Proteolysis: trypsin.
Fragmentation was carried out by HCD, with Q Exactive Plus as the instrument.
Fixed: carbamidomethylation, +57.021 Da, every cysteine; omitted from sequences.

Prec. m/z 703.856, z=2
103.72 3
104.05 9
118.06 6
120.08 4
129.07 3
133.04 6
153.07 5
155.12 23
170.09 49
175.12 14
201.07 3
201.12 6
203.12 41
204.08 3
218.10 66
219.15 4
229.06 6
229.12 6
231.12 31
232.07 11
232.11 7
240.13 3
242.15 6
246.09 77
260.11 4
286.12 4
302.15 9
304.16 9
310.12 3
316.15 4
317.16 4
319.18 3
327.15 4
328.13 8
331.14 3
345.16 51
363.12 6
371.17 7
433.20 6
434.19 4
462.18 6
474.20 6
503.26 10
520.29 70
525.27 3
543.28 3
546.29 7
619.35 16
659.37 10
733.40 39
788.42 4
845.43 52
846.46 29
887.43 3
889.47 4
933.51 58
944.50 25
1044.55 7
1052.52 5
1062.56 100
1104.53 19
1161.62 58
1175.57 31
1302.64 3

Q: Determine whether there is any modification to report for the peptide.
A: No, there is none to report.

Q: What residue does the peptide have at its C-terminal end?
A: Arginine, written R.

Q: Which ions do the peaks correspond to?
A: 175.12 y1+, 520.29 y4+, 619.35 y5+, 733.40 y6+, 933.51 y8+, 1062.56 y9+, 1161.62 y10+, 246.09 b2+, 345.16 b3+, 474.20 b4+, 887.43 b8+, 503.26 y4-NH3+, 1044.55 y9-H2O+, 229.06 b2-NH3+, 327.15 b3-H2O+, 328.13 b3-NH3+, 218.10 a2+, 317.16 a3+, 201.12 SL internal, 203.12 MV-CO internal, 229.12 VE internal, 231.12 MV internal, 316.15 VES internal, 104.05 imm. M, 120.08 imm. F

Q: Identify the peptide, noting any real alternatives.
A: NMVESLNVPTFR (confidence 0.99)